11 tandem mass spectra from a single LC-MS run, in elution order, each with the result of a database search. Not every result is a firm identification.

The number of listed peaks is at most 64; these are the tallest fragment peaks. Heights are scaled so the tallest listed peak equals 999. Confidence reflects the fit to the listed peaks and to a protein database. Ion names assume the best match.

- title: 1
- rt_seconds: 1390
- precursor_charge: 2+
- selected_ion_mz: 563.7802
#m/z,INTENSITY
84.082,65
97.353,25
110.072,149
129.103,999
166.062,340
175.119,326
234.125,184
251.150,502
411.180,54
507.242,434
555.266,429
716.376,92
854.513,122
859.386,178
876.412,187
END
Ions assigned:
y1	175.119
y7	716.376
y8	876.412
y9^2	507.242
b2	251.150
b3	411.180
y8-NH3	859.386
prec-NH3^2	555.266
H immonium	110.072
Match: IHC(+57.02)AAGGRER
How sure: highly likely
Mods: carbamidomethylation on C3; Explained intensity: 58%; Cleavages seen: 4 of 9

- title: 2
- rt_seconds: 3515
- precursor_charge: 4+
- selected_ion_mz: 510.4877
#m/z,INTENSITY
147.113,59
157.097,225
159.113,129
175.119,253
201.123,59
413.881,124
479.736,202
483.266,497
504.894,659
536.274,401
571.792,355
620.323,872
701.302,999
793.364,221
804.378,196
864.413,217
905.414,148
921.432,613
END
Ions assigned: nothing assigned
Match: no reliable match

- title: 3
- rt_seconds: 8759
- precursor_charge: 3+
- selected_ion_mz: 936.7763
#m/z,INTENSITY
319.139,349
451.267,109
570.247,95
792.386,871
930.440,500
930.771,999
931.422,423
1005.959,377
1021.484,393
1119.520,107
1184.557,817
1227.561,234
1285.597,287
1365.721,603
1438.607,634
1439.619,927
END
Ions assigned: nothing assigned
Match: no reliable match

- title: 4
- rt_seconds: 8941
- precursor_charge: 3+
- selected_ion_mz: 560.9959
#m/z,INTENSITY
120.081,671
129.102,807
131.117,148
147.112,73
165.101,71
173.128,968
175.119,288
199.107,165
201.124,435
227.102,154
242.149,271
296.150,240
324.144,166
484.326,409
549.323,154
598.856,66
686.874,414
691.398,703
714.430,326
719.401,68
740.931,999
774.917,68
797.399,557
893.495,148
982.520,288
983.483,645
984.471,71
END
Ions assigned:
y1	175.119
y10^2	549.323
y11^2	598.856
y13^2	691.398
y14^2	740.931
b2	201.124
a2	173.128
Match: SIVGQVIAVSPEGIRR
How sure: more likely than not
Competing matches: SLVGQVIAVSPEGIRR - less likely
The I/L forms fit the peaks equally well.

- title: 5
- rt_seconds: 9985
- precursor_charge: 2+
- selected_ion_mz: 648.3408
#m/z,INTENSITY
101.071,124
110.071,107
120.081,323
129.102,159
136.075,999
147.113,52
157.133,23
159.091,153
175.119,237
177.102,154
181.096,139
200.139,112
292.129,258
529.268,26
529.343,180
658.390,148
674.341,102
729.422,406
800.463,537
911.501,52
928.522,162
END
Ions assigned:
y1	175.119
y5	529.343
y6	658.390
y7	729.422
y8	800.463
y9	928.522
y9-NH3	911.501
a2	177.102
int. YQ	292.129
Q immonium	101.071
F immonium	120.081
Y immonium	136.075
Match: GFYQAAEGALLR
How sure: almost certain
Mods: none; Explained intensity: 80%; Cleavages seen: 6 of 11

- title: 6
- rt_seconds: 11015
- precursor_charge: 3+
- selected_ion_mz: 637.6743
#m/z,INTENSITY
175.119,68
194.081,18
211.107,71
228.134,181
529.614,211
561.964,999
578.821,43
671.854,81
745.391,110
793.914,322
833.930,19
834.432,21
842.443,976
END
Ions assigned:
y1	175.119
y11^2	578.821
y13^2	671.854
y14^2	745.391
y15^2	793.914
y15^3	529.614
y16^2	842.443
y16^3	561.964
b2	228.134
y16-NH3^2	833.930
b2-NH3	211.107
y16-NH3^2 iso1	834.432
Match: VQPPFADAAALEAEVARR
How sure: highly likely
Mods: none; Explained intensity: 99%; Cleavages seen: 6 of 17

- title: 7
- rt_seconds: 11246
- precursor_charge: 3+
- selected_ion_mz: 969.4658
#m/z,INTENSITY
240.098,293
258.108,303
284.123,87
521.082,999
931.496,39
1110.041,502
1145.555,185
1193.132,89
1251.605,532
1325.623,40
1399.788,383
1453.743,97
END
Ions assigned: nothing assigned
Match: no peptide assigned

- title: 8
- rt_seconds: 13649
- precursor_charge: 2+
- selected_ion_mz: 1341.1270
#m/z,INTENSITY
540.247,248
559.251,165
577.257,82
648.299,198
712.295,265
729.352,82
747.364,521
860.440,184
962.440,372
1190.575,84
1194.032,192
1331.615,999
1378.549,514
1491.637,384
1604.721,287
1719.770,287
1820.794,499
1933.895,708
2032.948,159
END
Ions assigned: nothing assigned
Match: unknown
Part of the spectrum fits: EGDKFAVLTDILGDEDHLGDMDFK, 2+, precursor 1340.63. Ions: y4 540.247, b6 648.299, y6 712.295, b7 747.364, y8 962.440, y12 1378.549, y13 1491.637, y14 1604.721, y16 1820.794, y17 1933.895, y18 2032.948

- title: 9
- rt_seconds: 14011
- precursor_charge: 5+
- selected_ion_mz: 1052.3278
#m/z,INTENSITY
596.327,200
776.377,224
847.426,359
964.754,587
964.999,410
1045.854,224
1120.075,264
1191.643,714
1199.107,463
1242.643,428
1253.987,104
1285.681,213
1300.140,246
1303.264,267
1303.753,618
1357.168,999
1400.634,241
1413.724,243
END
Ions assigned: nothing assigned
Match: no reliable match

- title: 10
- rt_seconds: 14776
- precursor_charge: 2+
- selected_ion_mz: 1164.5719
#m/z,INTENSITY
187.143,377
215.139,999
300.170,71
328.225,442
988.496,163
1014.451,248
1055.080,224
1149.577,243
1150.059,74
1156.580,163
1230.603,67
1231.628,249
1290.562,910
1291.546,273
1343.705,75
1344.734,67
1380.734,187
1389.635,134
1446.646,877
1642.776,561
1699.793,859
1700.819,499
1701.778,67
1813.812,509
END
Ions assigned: nothing assigned
Match: no peptide assigned

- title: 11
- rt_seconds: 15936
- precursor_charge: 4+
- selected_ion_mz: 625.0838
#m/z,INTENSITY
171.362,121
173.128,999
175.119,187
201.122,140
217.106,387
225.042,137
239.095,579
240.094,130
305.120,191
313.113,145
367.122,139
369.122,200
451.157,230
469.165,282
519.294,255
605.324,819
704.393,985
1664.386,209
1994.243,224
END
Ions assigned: nothing assigned
Match: no peptide assigned

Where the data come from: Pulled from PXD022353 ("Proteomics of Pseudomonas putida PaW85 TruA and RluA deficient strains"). This one is from Pseudomonas putida KT2440. Sample details: strain: PaW85 (KT2440 isogenic); material: whole cells; genotype: rluA deletion; medium: M9 glucose + casamino acids; time: mid-log phase. Enzyme used for proteolysis: trypsin. These spectra were measured on LTQ Orbitrap XL.